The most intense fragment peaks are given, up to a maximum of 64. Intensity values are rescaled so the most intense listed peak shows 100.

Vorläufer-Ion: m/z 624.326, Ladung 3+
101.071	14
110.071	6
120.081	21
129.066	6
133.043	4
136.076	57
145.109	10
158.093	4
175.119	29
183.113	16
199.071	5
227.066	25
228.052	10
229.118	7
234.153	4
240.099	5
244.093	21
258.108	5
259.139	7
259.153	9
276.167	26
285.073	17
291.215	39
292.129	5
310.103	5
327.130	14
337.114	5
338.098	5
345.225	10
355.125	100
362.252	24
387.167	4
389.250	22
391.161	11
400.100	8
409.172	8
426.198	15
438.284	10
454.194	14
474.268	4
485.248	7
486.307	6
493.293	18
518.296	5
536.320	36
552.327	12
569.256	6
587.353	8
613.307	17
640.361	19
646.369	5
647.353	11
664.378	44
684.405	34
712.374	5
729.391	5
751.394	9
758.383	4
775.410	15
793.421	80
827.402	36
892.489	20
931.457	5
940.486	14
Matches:
- (itraq4)-NPEQVDLYQFMAK(itraq4) (prob. 0.99)
Modified residues: an iTRAQ 4-plex tag on the N-terminus and an iTRAQ 4-plex tag on K13 | Elemental formula: C79[13C]6H131N19[15N]2O24S | Stretches of unproven order: Y8-Q9
Labelled peaks:
* 101.071 = Q immonium
* 120.081 = F immonium
* 136.076 = Y immonium
* 145.109 = intact tag
* 259.153 = b1
* 291.215 = y1
* 345.225 = y2-NH3
* 362.252 = y2
* 485.248 = b3
* 493.293 = y3
* 569.256 = PEQVD internal
* 613.307 = b4
* 640.361 = y4
* 712.374 = b5
* 751.394 = y5-NH3
* 758.383 = y11++
* 827.402 = b6
* 940.486 = b7

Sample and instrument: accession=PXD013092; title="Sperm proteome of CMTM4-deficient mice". The sample was sourced from Mus musculus. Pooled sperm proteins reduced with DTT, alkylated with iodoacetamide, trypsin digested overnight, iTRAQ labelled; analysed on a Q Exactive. Sample details: material: sperm; itraq mix: Cmtm4 knockout and wild type. The peptides result from digestion with trypsin. The instrument used was Q Exactive.